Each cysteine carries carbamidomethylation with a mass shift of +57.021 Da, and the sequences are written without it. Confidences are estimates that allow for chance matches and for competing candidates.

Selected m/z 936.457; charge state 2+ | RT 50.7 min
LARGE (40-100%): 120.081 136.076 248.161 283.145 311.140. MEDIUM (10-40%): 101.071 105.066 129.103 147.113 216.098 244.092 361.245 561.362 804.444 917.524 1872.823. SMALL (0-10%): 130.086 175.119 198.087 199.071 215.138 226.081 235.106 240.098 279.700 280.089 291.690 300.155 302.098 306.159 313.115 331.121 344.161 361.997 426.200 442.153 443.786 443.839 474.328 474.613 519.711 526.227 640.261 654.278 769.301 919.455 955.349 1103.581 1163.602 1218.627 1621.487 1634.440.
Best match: YFSQQDGELNESIITK
P(correct): 0.99
Mods: none
Elemental formula: C82H126N20O30
Calculated mass: 1870.8949 Da
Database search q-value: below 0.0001
Neutral mass: 1870.899 Da
Fragment ions: 136.076 Y immonium, 283.145 a2+, 120.081 F immonium, 248.161 y2+, 311.140 b2+, 216.098 int SQ, 361.245 y3+, 129.103 y1-H2O+, 147.113 y1+, 804.444 y7+, 244.092 int QD, 561.362 y5+, 101.071 Q immonium, 917.524 y8+, 130.086 y1-NH3+, 1103.581 y10+, 1218.627 y11+, 474.328 y4+, 769.301 b6+, 302.098 int DGE, 300.155 int GEL, 526.227 b4+, 215.138 int IT, 235.106 int FS, 198.087 int SQ-H2O, 654.278 b5+

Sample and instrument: Experimental condition: material: cell pellet. Proteins were proteolysed with trypsin. Recorded on Q Exactive.